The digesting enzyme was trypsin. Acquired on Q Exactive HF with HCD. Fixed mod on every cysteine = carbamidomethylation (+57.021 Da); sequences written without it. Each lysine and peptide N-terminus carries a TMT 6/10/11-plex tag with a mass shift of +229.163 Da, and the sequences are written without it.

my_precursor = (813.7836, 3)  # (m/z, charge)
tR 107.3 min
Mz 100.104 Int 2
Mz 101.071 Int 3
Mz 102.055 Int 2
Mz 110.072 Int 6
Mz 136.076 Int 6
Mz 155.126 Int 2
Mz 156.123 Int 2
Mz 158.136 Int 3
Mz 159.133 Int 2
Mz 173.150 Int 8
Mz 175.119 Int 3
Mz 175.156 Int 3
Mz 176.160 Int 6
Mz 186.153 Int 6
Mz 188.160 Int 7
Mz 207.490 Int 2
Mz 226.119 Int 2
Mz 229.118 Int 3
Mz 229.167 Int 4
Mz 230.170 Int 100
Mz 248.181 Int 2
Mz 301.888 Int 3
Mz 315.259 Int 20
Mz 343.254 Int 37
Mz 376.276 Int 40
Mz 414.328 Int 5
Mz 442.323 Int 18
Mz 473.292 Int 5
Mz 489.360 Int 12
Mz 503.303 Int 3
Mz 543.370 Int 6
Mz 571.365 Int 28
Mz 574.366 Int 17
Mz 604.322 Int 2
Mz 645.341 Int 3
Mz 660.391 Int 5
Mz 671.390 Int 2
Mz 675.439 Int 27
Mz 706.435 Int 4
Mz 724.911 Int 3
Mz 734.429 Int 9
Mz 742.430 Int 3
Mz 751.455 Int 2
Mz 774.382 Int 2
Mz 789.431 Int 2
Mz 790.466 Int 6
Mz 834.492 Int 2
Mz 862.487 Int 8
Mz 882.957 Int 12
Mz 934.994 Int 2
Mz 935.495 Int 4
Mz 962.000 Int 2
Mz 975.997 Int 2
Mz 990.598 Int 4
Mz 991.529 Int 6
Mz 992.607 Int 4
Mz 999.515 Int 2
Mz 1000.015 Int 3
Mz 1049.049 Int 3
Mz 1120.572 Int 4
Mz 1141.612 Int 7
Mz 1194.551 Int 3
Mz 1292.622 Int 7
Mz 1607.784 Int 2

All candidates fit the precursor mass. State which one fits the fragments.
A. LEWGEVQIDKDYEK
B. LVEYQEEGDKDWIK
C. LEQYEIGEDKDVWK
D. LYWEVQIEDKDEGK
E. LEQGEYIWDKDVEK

B

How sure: near certain
Assignments:
101.071: imm Q
102.055: imm E
136.076: imm Y
229.118: internal-VE
230.170: tag ion
315.259: a1
343.254: b1
376.276: y1
414.328: a2
442.323: b2
473.292: internal-DK
489.360: y2
543.370: a3
571.365: b3
574.366: y5(2+)
645.341: internal-GDKD
660.391: y7(2+)
675.439: y3
706.435: a4
724.911: y8(2+)
734.429: b4
789.431: y9(2+)
790.466: y4
834.492: a5
862.487: b5
882.957: b11(2+)
934.994: y11(2+)
935.495: y11(2+) 13C
975.997: b12(2+)
991.529: b6
999.515: y12(2+)
1000.015: y12(2+) 13C
1049.049: y13(2+)
1120.572: b7
1292.622: b9